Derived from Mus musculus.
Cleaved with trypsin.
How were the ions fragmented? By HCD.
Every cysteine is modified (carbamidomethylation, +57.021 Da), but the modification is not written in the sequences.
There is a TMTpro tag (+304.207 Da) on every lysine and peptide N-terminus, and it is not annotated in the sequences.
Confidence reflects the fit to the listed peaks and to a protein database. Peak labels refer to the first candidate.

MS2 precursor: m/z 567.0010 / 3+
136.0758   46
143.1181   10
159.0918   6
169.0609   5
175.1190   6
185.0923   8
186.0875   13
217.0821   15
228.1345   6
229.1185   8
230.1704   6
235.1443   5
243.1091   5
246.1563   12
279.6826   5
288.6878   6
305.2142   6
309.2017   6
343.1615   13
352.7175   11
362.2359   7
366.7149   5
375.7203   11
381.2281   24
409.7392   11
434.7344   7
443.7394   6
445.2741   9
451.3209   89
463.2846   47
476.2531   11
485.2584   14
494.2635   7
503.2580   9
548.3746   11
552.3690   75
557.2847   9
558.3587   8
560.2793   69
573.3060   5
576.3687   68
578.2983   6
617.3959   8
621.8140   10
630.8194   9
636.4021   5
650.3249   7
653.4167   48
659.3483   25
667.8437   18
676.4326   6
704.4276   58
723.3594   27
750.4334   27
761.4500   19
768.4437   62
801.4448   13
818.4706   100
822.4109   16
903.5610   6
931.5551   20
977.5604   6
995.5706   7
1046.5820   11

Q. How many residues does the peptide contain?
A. A total of 11 residues.

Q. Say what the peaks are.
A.
* 818.4706 = b6+
* 451.3209 = y1+
* 552.3690 = y2+
* 576.3687 = b3+
* 768.4437 = y4+
* 704.4276 = b4+
* 653.4167 = y3+
* 463.2846 = b2+
* 750.4334 = y4-H2O+
* 931.5551 = b7+
* 761.4500 = b5+
* 217.0821 = int DT
* 343.1615 = int GGLD
* 186.0875 = int QG
* 801.4448 = b6-NH3+
* 375.7203 = y4-H2O++
* 548.3746 = a3+
* 1046.5820 = b8+
* 445.2741 = b2-H2O+
* 558.3587 = b3-H2O+
* 229.1185 = int LD
* 995.5706 = y7+
* 362.2359 = b1+
* 977.5604 = y7-H2O+
* 676.4326 = a4+
* 228.1345 = int GGL
* 305.2142 = whole tag
* 903.5610 = a7+
* 243.1091 = int QGG

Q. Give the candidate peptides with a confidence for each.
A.
1) GTIQGGLDTTK 99%
Apparently also in the isolation window: NAHSATTWSGQYVGGAEAR [z=4] - y1+ 175.1190, y2+ 246.1563, y5+ 503.2580, y6+ 560.2793, y7+ 659.3483, y8+ 822.4109